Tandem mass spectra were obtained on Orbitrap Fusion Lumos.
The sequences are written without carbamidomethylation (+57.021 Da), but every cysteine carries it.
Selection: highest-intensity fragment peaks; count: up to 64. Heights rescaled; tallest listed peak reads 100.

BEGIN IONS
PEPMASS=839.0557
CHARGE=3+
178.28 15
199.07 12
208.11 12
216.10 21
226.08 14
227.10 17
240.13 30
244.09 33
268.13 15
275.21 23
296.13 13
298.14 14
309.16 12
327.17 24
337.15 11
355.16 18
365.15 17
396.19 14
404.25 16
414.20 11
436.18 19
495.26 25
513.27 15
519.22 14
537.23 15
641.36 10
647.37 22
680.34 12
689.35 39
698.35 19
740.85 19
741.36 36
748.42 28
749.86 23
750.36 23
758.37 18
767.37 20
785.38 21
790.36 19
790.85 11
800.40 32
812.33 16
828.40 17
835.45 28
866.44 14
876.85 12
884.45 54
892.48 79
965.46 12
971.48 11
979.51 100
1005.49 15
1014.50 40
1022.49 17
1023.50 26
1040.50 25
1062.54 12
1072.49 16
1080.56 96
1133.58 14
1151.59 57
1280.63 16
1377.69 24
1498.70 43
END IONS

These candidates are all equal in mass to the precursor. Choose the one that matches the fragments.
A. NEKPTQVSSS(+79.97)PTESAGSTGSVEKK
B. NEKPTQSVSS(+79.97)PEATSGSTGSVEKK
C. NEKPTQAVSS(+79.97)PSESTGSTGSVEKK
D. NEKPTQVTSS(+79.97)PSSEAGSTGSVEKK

B, which is NEKPTQSVSS(+79.97)PEATSGSTGSVEKK. For the b and y ions, the match counts are 15 for A, 18 for B, 11 for C and 10 for D.

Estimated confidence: firm
Assignments:
979.51 → y_10
1080.56 → y_11
892.48 → y_9
1151.59 → y_12
884.45 → b_8
689.35 → y_14^2+
244.09 → b_2
835.45 → y_8
748.42 → y_7
1023.50 → y_21-H3PO4^2+
1040.50 → b_10-H3PO4
1377.69 → y_14
327.17 → int. PTQ
275.21 → y_2
647.37 → y_6
216.10 → a_2
785.38 → b_7
767.37 → b_7-H2O
698.35 → b_6
355.16 → b_3-NH3
227.10 → int. PE
1280.63 → y_13
1072.49 → y_21^2+
404.25 → y_3
513.27 → int. PTQSV
866.44 → b_8-H2O
298.14 → int. PEA
1133.58 → y_12-H2O
226.08 → b_2-H2O
309.16 → int. PTQ-H2O
1062.54 → y_11-H2O
680.34 → b_6-H2O
971.48 → b_9
414.20 → int. PTQS